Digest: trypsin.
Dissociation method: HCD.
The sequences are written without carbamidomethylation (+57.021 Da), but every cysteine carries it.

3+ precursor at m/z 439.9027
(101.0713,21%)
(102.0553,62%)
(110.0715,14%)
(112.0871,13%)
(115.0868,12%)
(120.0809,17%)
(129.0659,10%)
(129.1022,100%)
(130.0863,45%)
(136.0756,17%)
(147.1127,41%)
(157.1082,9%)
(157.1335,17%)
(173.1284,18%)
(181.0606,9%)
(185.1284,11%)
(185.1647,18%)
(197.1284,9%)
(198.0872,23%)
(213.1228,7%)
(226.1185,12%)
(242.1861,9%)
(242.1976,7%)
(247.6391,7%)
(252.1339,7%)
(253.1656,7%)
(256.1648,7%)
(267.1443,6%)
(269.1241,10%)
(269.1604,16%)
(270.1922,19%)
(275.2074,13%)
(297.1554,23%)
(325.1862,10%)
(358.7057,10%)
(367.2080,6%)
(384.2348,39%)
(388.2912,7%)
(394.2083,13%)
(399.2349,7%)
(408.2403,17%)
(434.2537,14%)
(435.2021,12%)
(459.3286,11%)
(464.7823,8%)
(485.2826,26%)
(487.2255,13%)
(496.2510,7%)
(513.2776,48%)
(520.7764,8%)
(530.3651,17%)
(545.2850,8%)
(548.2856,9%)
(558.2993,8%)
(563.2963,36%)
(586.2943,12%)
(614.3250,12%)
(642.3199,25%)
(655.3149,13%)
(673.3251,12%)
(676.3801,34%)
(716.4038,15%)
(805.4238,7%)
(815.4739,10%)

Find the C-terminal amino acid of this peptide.
K, lysine.

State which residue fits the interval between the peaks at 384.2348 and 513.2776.
Gap: 129.0428 | Match: glutamate (E) | Residue mass: 129.0426

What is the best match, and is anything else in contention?
RLNEELERMK, probability 99%

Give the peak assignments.
102.0553 -> immonium E | 112.0871 -> immonium R-NH3 | 129.1022 -> y(1)-H2O | 130.0863 -> y(1)-NH3 | 147.1127 -> y(1) | 242.1976 -> a(2) | 253.1656 -> b(2)-NH3 | 270.1922 -> b(2) | 367.2080 -> b(3)-NH3 | 384.2348 -> b(3) | 394.2083 -> y(6)-H2O^2 | 399.2349 -> internal LER | 434.2537 -> y(3) | 485.2826 -> a(4) | 496.2510 -> b(4)-NH3 | 513.2776 -> b(4) | 520.7764 -> b(8)^2 | 545.2850 -> y(4)-H2O | 563.2963 -> y(4) | 586.2943 -> b(9)^2 | 614.3250 -> a(5) | 642.3199 -> b(5) | 676.3801 -> y(5) | 805.4238 -> y(6)